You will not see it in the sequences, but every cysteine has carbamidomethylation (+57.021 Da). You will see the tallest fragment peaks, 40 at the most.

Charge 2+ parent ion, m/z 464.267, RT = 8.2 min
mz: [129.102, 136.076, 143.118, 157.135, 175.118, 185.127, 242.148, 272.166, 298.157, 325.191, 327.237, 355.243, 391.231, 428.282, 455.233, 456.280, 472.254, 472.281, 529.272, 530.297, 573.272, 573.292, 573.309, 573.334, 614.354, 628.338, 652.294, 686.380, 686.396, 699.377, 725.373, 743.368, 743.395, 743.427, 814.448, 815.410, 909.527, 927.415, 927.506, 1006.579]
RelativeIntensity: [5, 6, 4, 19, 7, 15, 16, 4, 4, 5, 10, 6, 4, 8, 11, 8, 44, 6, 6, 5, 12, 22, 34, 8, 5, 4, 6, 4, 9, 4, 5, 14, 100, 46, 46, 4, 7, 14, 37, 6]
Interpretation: LAGLTPAER
Confidence in the match: 0.99
Modified residues: none | Formula: C40H70N12O13 | Theoretical neutral mass: 926.5185 Da | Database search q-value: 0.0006 | Neutral mass: 926.519 Da | Order taken from the database: L1-A2, P6-E8
Annotation:
157.135  a2
175.118  y1
185.127  b2
242.148  b3
428.282  a5
456.280  b5
472.254  y4
573.292  y5
686.380  y6
743.395  y7

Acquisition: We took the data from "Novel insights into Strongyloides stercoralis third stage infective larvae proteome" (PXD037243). Sample organism: Strongyloides stercoralis. Conditions of this sample: material: infective third-stage larvae (iL3); time: 3 days agar plate culture; extract: RapiGest SF in TEAB lysate, tryptic digest. The proteins underwent trypsin digestion. Note that the instrument was TripleTOF 5600.